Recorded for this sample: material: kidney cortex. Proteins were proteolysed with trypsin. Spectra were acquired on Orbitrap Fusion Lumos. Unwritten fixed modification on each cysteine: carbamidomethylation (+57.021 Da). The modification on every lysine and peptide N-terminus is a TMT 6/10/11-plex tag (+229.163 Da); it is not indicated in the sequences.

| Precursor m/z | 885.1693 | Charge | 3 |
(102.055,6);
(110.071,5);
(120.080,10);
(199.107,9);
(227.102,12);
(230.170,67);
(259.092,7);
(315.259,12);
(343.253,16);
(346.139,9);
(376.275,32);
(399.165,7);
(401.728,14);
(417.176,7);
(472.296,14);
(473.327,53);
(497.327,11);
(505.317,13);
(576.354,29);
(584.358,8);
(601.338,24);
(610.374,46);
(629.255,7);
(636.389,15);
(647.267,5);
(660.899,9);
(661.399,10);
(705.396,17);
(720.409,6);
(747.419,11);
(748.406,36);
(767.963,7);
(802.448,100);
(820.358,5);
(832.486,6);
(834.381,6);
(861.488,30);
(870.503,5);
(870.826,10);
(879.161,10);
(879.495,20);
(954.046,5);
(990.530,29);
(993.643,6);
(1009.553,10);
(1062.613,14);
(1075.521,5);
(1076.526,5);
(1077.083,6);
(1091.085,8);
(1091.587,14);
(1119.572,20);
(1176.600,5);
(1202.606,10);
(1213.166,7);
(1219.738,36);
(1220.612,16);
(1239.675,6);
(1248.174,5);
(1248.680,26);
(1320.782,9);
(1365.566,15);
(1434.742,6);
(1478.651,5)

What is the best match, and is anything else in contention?
1. IEEFLEETLTPEKYPK | 99%

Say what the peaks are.
102.055  imm. E
120.080  imm. F
199.107  internal TP
227.102  internal PE
230.170  intact tag
259.092  internal EE
315.259  a1
343.253  b1
376.275  y1
472.296  b2
473.327  y2
497.327  y4^2
584.358  internal PEK
601.338  b3
610.374  y6^2
636.389  y3
660.899  y7^2
661.399  y7^2 13C
720.409  a4
747.419  internal PEKY
748.406  b4
767.963  y9^2
832.486  y10^2
861.488  b5
879.161  parent-18^3
879.495  parent-17^3
990.530  b6
993.643  y4
1009.553  b13^2
1091.085  b14^2
1091.587  b14^2 13C
1119.572  b7
1202.606  b8-18
1219.738  y6
1220.612  b8
1320.782  y7
1434.742  b10

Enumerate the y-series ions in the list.
y1, y2, y3, y4, y6, y7, y9 and y10.

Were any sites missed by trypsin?
1 left uncut: after K13.